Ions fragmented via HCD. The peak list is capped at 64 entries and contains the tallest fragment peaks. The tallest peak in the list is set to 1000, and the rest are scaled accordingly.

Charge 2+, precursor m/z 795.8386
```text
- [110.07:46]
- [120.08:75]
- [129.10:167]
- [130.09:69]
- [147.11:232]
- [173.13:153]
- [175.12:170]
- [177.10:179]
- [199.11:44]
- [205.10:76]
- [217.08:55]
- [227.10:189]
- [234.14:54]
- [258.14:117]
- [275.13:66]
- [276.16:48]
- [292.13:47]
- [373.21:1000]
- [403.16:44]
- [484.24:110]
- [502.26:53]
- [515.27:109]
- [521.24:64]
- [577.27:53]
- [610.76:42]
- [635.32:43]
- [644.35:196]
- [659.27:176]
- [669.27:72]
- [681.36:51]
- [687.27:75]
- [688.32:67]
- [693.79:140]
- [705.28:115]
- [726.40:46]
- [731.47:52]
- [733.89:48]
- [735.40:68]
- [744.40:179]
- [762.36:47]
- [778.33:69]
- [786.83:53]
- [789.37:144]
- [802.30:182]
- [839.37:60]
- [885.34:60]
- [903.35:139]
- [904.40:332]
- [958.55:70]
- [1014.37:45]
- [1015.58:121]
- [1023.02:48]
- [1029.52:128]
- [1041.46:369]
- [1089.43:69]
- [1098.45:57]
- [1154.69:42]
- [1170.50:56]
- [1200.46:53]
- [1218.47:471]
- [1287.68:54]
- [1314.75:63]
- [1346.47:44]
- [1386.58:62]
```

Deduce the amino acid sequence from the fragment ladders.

The precursor appears at m/z 795.8386 with charge 2+; its neutral mass is 1589.663 Da.

For the y series, read from the C-terminus and start from water plus a proton (19.018):
y1 147.11: +128.09 = K
y2 276.16: +129.05 = E
y3 373.21: +97.05 = P
y4 502.26: +129.05 = E
y6 789.37: +287.11 = maybe T + W; order not shown
y7 904.40: +115.03 = possibly D
y8 1041.46: +137.06 = H
y9 1170.50: +129.04 = E
y11 1386.58: +216.08 = maybe D + T, or E + S; order not shown
What is left from the last y ion to MH+: 204.09 = maybe F + G; order not shown

b ions, from the N-terminus, starting at a proton (1.007):
b2 205.10: +204.09 = maybe F + G; order not shown
b3 292.13: +87.03 = S
b? 687.27: +395.14 = an unassigned stretch
b? 802.30: +115.03 = possibly D
b? 903.35: +101.05 = T
b? 1089.43: +186.08 = W
b? 1218.47: +129.04 = E
From the last b ion to the whole peptide (MH+ - H2O): 354.19 = an unassigned stretch

Given the precursor mass, the b ion at 292.13 and the y ion at 1170.50 break bonds that are 129.05 apart: E

The steps fix [204.09 Da]SEEH[115.03 Da]TWEPEK, where a mass stands for residues that they leave open.

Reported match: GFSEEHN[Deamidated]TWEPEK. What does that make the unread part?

204.09: GF, 204.090 by calculation
115.03: N[Deamidated], 115.027 by calculation
Total: 1589.663 Da calculated, 1589.663 Da from the precursor.

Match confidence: very high
Peak annotations: 373.21 (y(3)), 1218.47 (b(10)), 1041.46 (y(8)), 904.40 (y(7)), 147.11 (y(1)), 227.10 (int EP), 802.30 (b(7)), 177.10 (a(2)), 659.27 (a(6)), 129.10 (y(1)-18), 789.37 (y(6)), 693.79 (y(11)(2+)), 903.35 (b(8)), 258.14 (y(2)-18), 484.24 (y(4)-18), 205.10 (b(2)), 687.27 (b(6)), 120.08 (Imm-F), 669.27 (b(6)-18), 1089.43 (b(9)), 130.09 (y(1)-17), 688.32 (y(5)), 521.24 (y(8)(2+)), 1386.58 (y(11)), 885.34 (b(8)-18), 1170.50 (y(9)), 217.08 (int SE), 1200.46 (b(10)-18), 502.26 (y(4)), 786.83 (prec-18(2+)), 276.16 (y(2)), 292.13 (b(3)), 110.07 (Imm-H), 199.11 (int EP-28), 403.16 (b(4)-18)